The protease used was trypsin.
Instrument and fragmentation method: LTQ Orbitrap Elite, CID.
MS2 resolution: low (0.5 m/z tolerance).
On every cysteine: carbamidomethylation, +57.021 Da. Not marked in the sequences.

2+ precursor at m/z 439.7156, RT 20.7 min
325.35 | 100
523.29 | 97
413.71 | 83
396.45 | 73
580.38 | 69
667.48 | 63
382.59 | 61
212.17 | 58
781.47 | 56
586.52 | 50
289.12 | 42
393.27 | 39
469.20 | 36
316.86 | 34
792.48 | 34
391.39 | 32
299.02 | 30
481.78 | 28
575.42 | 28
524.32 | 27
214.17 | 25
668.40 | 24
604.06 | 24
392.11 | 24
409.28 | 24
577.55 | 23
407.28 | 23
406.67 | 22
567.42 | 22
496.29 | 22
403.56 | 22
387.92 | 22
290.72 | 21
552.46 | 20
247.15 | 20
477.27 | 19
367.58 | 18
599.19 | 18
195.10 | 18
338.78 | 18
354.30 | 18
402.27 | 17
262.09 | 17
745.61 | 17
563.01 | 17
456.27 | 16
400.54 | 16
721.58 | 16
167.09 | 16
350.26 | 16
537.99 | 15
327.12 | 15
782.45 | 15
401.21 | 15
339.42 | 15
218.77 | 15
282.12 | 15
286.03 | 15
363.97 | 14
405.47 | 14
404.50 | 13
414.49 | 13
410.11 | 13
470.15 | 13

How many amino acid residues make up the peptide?
8 residues long.

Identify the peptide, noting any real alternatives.
PNSGPHNR
Conf.: 98%

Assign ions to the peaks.
195.10 = b2-NH3; 212.17 = b2; 282.12 = b3-NH3; 289.12 = y2; 290.72 = y5²⁺; 391.39 = y7²⁺; 409.28 = y3-NH3; 523.29 = y4; 524.32 = y4 iso1; 580.38 = y5; 667.48 = y6; 668.40 = y6 iso1; 781.47 = y7; 782.45 = y7 iso1

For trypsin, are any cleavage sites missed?
None present.

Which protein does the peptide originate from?
N-acetylmuramoyl-L-alanine amidase (PGLYRP2, Q96PD5), residues 58 to 65.

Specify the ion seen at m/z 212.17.
The peak at m/z 212.17 belongs to b2, i.e. the first 2 residues (PN), charge 1+.